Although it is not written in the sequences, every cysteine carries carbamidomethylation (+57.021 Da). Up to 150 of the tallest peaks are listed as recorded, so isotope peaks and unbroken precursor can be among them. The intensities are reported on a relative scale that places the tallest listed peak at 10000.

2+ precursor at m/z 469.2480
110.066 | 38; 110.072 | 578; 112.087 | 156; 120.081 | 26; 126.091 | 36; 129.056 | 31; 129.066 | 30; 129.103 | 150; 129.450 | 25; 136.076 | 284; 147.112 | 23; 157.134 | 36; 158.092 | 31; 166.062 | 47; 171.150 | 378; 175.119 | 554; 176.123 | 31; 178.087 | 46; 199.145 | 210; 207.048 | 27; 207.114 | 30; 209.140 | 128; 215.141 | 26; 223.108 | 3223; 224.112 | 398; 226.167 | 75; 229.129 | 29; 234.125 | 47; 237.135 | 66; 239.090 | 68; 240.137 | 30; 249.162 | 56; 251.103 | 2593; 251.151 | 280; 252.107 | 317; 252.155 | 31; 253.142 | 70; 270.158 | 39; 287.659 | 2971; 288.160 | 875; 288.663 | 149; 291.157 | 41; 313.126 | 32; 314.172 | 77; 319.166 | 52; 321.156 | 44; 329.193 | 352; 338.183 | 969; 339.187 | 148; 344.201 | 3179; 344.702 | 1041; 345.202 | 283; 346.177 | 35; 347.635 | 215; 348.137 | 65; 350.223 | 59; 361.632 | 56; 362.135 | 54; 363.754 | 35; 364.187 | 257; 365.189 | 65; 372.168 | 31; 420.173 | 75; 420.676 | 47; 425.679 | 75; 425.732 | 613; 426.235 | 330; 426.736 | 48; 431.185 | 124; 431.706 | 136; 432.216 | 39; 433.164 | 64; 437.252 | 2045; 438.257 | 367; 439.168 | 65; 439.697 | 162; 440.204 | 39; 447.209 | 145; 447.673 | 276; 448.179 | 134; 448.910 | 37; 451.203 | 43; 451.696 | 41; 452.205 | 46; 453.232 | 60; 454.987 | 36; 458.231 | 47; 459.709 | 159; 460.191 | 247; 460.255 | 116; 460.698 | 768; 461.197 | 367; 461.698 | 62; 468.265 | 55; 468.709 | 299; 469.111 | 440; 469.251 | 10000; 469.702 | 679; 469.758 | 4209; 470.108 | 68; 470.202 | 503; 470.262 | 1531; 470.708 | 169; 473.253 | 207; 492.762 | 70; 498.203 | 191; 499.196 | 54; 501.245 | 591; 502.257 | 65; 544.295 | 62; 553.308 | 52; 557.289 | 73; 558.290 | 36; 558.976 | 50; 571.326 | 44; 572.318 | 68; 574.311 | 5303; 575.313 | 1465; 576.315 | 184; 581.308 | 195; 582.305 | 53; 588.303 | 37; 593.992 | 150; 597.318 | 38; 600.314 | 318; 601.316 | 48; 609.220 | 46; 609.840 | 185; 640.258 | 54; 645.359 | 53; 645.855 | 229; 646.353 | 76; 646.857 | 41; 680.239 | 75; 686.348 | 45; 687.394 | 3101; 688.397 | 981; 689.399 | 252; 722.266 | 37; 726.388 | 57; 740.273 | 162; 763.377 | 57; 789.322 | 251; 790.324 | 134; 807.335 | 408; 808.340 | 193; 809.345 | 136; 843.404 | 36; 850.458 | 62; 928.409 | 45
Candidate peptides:
1) SYIHVYR [0.99]
Modifications: none
Elemental formula: C44H64N12O11
Theoretical neutral mass: 936.4818 Da
Precursor mass error: -0.3 ppm
Source protein: Protein kinase C and casein kinase substrate in neurons protein 1 (PACSIN1, Q9BY11)
Residues: 263-269
Protein's organism: Homo sapiens
Precursor neutral mass: 936.481 Da
Peak identities:
m/z 110.072: immonium H
m/z 112.087: immonium R-NH3
m/z 136.076: immonium Y
m/z 158.092: y1-NH3+
m/z 175.119: y1+
m/z 176.123: y1+ iso1
m/z 209.140: HV-CO internal
m/z 223.108: a2+
m/z 224.112: a2+ iso1
m/z 237.135: HV internal
m/z 251.103: b2+
m/z 251.151: IH internal
m/z 252.107: b2+ iso1
m/z 252.155: IH internal iso1
m/z 287.659: y4++
m/z 288.160: y4++ iso1
m/z 288.663: y4++ iso2
m/z 321.156: y2-NH3+
m/z 338.183: y2+
m/z 339.187: y2+ iso1
m/z 344.201: y5++
m/z 344.702: y5++ iso1
m/z 345.202: y5++ iso2
m/z 346.177: b3-H2O+
m/z 364.187: b3+
m/z 365.189: b3+ iso1
m/z 425.732: y6++
m/z 426.235: y6++ iso1
m/z 426.736: y6++ iso2
m/z 437.252: y3+
m/z 438.257: y3+ iso1
m/z 469.251: precursor++
m/z 473.253: a4+
m/z 501.245: b4+
m/z 557.289: y4-NH3+
m/z 558.290: y4-NH3+ iso1
m/z 572.318: a5+
m/z 574.311: y4+
m/z 575.313: y4+ iso1
m/z 576.315: y4+ iso2
m/z 600.314: b5+
m/z 601.316: b5+ iso1
m/z 687.394: y5+
m/z 688.397: y5+ iso1
m/z 689.399: y5+ iso2
m/z 763.377: b6+
m/z 850.458: y6+

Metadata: This sample is of Homo sapiens origin. Frag. method: HCD.